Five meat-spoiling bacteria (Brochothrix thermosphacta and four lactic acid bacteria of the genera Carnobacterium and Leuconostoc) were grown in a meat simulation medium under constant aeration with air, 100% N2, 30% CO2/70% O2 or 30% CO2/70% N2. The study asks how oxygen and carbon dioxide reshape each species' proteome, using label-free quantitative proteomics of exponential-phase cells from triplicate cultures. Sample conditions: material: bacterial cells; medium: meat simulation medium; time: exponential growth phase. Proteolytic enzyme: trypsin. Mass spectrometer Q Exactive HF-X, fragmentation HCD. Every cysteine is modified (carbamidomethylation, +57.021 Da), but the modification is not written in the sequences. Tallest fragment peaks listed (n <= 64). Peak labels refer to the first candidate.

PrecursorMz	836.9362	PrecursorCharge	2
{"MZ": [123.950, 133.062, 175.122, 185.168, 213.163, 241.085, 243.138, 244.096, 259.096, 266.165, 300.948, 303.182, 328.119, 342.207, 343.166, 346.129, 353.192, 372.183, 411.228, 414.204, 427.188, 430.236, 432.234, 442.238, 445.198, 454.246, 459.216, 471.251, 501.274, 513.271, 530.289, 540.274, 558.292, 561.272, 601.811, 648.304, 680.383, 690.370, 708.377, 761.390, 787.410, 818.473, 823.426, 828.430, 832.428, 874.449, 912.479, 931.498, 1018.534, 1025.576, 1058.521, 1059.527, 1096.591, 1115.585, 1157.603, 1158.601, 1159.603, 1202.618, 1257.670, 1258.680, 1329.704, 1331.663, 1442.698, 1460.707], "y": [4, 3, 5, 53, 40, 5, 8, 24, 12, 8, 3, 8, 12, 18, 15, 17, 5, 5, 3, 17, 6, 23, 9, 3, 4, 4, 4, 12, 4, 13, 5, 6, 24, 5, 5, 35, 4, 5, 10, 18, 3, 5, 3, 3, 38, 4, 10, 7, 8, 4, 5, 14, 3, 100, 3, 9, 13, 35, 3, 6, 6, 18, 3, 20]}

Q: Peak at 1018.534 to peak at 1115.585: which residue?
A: Subtraction gives 97.051, which matches the residue mass of proline (P) (97.053).

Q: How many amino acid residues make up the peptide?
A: Length: 15 residues.

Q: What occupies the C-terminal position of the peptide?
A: R, arginine.

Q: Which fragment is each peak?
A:
- y1, 175.122
- y2, 303.182
- y4, 561.272
- y5, 648.304
- y6, 761.390
- y7, 832.428
- y8, 931.498
- y9, 1018.534
- y10, 1115.585
- y10 2+, 558.292
- y11, 1202.618
- y11 2+, 601.811
- y12, 1331.663
- y13, 1460.707
- b2, 213.163
- b3, 342.207
- b4, 471.251
- b9, 912.479
- b10, 1025.576
- y13-H2O, 1442.698
- b5-H2O, 540.274
- b8-H2O, 823.426
- a2, 185.168
- internal-EE-H2O, 241.085
- internal-IE, 243.138
- internal-EE, 259.096
- internal-EES-H2O, 328.119
- internal-EES, 346.129
- internal-IEE, 372.183
- internal-IEES, 459.216

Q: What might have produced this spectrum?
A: VIEESPSVAISEEQR
ID confidence: 0.99
Apparently also in the isolation window: DQVAVVGQSGDLAPADK, 2+, precursor 835.44. Ions: b2 244.096, b3 343.166, b4 414.204, y4 430.236, y5 501.274, b5 513.271, y11 1058.521, y12 1157.603